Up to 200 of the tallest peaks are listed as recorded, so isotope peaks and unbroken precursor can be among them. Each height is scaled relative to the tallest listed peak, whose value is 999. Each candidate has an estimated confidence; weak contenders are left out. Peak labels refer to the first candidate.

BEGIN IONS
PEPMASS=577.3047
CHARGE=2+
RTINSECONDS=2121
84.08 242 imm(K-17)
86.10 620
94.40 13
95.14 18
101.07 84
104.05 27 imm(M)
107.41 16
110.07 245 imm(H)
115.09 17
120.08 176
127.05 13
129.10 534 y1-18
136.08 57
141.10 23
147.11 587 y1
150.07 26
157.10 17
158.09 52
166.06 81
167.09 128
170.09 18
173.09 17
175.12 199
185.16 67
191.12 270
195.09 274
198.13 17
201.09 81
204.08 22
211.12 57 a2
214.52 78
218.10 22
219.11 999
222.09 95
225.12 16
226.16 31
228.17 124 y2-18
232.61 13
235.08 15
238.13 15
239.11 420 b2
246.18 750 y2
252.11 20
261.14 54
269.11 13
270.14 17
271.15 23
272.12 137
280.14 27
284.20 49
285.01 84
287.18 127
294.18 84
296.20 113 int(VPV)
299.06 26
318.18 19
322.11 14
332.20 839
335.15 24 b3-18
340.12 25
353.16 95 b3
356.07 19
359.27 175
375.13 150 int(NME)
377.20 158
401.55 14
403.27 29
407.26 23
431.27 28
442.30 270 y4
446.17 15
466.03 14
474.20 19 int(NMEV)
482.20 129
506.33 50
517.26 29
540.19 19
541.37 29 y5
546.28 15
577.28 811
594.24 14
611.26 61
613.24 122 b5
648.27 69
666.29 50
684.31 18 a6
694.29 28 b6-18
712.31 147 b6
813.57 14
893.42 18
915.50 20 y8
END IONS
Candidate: THNMEVPVVK (confidence 98%)
Formula: C50H84N14O15S
Precursor error: -1.1 ppm
Matched intensity: 37%
Cleavages seen: 6 of 9
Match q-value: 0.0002
Precursor neutral mass: 1152.595 Da
Cleavage: one end was not made by the enzyme
Order not shown by the fragments: T1-H2, M4-E5, P7-V8

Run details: Species sampled: Saccharomyces cerevisiae. The sample: medium: YPD. Protease used: trypsin. Spectrometer: Q Exactive HF.